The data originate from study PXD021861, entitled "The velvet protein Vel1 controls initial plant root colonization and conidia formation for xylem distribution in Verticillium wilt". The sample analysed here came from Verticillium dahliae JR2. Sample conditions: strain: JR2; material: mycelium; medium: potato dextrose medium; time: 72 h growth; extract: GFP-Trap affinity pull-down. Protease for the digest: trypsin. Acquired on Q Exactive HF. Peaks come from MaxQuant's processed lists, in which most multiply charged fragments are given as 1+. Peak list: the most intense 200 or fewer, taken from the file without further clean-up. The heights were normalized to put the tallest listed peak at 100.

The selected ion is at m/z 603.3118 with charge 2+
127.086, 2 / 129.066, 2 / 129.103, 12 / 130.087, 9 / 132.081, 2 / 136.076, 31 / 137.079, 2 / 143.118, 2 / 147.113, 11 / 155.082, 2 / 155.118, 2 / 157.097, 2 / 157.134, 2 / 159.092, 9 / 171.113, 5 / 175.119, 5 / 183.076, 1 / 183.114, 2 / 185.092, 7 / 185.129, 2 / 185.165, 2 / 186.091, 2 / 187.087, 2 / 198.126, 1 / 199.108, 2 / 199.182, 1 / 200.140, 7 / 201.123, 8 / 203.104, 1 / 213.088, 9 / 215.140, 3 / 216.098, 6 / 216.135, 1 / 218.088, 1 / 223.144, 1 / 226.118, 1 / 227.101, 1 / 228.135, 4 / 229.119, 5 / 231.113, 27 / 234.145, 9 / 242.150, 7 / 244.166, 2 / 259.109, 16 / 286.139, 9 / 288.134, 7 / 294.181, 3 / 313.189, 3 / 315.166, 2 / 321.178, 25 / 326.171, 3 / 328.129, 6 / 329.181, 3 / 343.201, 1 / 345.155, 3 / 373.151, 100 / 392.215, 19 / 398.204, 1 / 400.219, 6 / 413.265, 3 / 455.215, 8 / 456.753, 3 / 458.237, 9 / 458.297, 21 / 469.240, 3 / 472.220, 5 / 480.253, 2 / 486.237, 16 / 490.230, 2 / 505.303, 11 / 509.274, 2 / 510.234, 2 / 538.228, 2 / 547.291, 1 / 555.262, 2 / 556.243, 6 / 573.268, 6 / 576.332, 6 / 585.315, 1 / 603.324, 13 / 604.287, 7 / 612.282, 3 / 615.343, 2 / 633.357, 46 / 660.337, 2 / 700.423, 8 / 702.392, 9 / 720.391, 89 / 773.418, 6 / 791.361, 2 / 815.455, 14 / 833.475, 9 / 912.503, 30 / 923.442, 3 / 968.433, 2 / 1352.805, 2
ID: (pyro)-QFNLSGALASSK (confidence 0.99)
Theoretical neutral mass: 1204.6088 Da; Precursor error: +0.2 ppm; Matched intensity: 62%; Measured neutral mass: 1204.609 Da
Labelled peaks: 147.113 y1, 234.145 y2, 321.178 y3, 392.215 y4, 505.303 y5, 576.332 y6, 633.357 y7, 720.391 y8, 833.475 y9, 259.109 b2, 373.151 b3, 486.237 b4, 573.268 b5, 129.103 y1-H2O, 130.087 y1-NH3, 216.135 y2-H2O, 615.343 y7-H2O, 555.262 b5-H2O, 556.243 b5-NH3, 612.282 b6-H2O, 231.113 a2, 345.155 a3, 458.237 a4, 129.066 GA internal, 157.134 AL-CO internal, 183.114 LS-H2O internal, 185.129 AL internal, 200.140 NL-CO internal, 201.123 LS internal, 216.098 SGA internal, 228.135 NL internal, 242.150 GAL internal, 313.189 GALA internal, 315.166 NLS internal, 329.181 LSGA internal, 343.201 ALAS internal